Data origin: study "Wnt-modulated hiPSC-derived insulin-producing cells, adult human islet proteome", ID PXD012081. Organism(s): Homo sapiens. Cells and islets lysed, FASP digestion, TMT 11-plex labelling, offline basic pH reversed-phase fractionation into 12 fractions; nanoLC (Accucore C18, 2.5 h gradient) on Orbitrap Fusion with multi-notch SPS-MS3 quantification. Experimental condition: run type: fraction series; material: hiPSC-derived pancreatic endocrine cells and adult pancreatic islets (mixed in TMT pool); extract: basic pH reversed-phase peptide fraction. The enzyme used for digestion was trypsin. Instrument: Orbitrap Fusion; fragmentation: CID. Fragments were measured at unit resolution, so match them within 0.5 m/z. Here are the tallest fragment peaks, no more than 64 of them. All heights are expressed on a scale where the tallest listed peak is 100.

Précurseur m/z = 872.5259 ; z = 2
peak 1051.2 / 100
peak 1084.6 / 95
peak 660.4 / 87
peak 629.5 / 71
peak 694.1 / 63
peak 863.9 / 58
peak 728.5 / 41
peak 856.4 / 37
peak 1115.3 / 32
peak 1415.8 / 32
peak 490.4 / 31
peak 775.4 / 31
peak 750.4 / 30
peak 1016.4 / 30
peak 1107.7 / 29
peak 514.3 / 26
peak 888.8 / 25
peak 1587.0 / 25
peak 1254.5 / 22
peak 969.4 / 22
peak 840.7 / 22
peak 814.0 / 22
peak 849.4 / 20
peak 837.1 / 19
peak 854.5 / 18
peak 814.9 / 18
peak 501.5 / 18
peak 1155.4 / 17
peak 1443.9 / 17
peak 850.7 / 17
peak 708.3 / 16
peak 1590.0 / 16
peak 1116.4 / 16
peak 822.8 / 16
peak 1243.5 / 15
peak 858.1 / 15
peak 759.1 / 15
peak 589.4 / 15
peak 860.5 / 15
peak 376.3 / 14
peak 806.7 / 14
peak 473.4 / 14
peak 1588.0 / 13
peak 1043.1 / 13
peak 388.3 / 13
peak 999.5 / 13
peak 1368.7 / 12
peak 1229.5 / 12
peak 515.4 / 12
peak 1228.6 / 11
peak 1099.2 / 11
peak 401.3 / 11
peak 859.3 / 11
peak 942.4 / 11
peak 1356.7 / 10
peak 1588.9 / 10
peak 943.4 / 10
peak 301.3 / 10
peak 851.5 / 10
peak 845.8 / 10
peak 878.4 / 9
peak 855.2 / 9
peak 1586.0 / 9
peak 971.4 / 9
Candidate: (tmt)-ASLQVQLDAVNK(tmt) 99%
Modifications: a TMT 6/10/11-plex tag on the N-terminus and a TMT 6/10/11-plex tag on K12
Mass error: +4.4 ppm
Bonds covered: 11 of 11
Protein: Tripartite motif-containing protein 2 (TRIM2, Q9C040)
Precursor neutral mass: 1743.037 Da
Stretches of unproven order: none
Fragment ions: 1084.6 b_8, 660.4 y_4, 629.5 b_4, 863.9 parent-H2O++, 728.5 b_5, 856.4 b_6, 1115.3 y_8, 490.4 y_2, 775.4 y_5, 1016.4 y_7, 1254.5 b_10, 969.4 b_7, 501.5 b_3, 1443.9 y_11, 1116.4 y_8 iso1, 1243.5 y_9, 589.4 y_3, 376.3 y_1, 473.4 a_3, 388.3 b_2, 999.5 y_7-NH3, 1368.7 b_11, 1356.7 y_10, 301.3 b_1